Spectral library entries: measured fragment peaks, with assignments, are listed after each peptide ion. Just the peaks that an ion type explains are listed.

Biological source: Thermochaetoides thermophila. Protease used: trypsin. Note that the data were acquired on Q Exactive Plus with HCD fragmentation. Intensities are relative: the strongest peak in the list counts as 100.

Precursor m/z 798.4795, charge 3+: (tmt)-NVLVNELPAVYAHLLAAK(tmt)
110.071; 39 imm. H
136.075; 22 imm. Y
169.097; 17 int(PA)
230.169; 32 cleaved tag
268.165; 14 int(PAV)
376.274; 49 y(1)
441.290; 15 y(6)(2+)
443.280; 12 b(2)
447.312; 41 y(2)
518.348; 56 y(3)
556.363; 25 b(3)
631.432; 96 y(4)
655.432; 27 b(4)
691.922; 15 y(11)(2+)
744.517; 61 y(5)
769.477; 16 b(5)
825.461; 25 b(13)(2+)
881.576; 41 y(6)
882.005; 20 b(14)(2+)
898.518; 71 b(6)
952.613; 22 y(7)
1011.602; 100 b(7)
1115.678; 16 y(8)
1179.693; 16 b(9)
1278.763; 15 b(10)
1382.839; 19 y(11)
1512.853; 23 b(12)
Reliability: 0.99

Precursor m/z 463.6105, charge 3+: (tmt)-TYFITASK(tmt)
120.081; 27 imm. F
145.097; 10 int(TA-CO)
173.092; 5 int(TA)
230.170; 13 cleaved tag
331.217; 11 b(1)
376.275; 30 y(1)
445.297; 2 y(2)-H2O
466.285; 6 a(2)
476.270; 3 b(2)-H2O
494.280; 59 b(2)
516.333; 3 y(3)-H2O
534.344; 39 y(3)
613.354; 23 a(3)
617.381; 5 y(4)-H2O
635.391; 41 y(4)
641.348; 100 b(3)
726.438; 5 a(4)
754.432; 22 b(4)
837.470; 10 b(5)-H2O
855.481; 4 b(5)
Reliability: 0.99